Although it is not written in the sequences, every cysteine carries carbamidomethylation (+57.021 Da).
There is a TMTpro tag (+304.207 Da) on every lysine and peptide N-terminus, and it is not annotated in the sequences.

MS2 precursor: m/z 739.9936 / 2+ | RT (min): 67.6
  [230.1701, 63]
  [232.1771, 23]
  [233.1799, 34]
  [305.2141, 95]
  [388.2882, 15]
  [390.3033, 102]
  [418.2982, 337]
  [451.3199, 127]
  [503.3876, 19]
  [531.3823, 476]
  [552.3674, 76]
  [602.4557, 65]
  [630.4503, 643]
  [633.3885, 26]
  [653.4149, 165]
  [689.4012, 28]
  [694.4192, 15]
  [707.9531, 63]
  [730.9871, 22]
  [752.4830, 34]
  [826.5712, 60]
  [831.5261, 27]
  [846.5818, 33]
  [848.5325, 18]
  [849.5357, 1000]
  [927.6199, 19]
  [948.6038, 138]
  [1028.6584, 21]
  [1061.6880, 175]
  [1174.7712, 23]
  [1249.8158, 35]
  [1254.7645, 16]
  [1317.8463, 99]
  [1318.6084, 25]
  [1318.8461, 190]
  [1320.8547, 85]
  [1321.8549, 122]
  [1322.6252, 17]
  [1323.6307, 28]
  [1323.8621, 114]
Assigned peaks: 451.3199: y1, 552.3674: y2, 653.4149: y3, 752.4830: y4, 849.5357: y5, 948.6038: y6, 1061.6880: y7, 418.2982: b1, 531.3823: b2, 630.4503: b3, 826.5712: b5, 927.6199: b6, 1028.6584: b7, 831.5261: y5-H2O, 390.3033: a1, 503.3876: a2, 602.4557: a3, 730.9871: p-H2O²⁺, 305.2141: whole tag
What it could be:
- ILVPVTTK	99%
Theoretical neutral mass: 1477.9729 Da
Precursor error: -0.2 ppm
Observed mass: 1477.973 Da

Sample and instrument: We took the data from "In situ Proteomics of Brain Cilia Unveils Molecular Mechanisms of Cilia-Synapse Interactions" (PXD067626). Sample from Mus musculus. Sample details: extract: streptavidin-enriched biotinylated proteins; fraction: fraction 11. The protease here was trypsin. The data were collected using HCD fragmentation.